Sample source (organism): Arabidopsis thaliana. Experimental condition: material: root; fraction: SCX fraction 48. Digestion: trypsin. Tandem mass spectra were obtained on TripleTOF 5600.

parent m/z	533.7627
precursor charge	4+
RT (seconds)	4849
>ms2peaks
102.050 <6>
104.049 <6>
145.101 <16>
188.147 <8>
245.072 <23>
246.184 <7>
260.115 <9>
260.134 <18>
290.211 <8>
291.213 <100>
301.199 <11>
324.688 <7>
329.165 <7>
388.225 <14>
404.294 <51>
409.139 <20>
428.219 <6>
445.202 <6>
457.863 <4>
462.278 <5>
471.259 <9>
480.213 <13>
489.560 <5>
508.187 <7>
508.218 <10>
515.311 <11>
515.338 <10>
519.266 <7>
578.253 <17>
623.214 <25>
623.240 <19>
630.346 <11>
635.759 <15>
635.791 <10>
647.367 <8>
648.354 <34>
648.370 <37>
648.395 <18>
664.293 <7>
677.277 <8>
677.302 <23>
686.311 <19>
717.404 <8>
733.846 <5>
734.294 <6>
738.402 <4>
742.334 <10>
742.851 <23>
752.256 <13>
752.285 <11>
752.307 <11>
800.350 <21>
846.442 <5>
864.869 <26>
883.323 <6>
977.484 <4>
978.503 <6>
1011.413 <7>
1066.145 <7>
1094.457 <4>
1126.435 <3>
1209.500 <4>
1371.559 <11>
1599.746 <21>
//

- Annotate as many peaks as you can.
  260.134 b1+; 291.213 y1+; 324.688 y4++; 404.294 y2+; 409.139 b2+; 480.213 a3+; 515.338 y3-H2O+; 578.253 b7++; 623.240 b4+; 630.346 y4-H2O+; 635.759 b8++; 648.370 y4+; 677.302 b9-H2O++; 733.846 b10-H2O++; 742.851 b10++; 752.285 b5+; 800.350 b11++; 864.869 b12++; 883.323 b6+; 1371.559 b9+

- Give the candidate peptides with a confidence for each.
  [+144.1021]-DC[+45.9877]VDEMK[+144.1021]DTIDELK[+144.1021], almost certain, 99%

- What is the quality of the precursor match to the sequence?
  Calculated m/z: 533.7626; error: +0.2 ppm.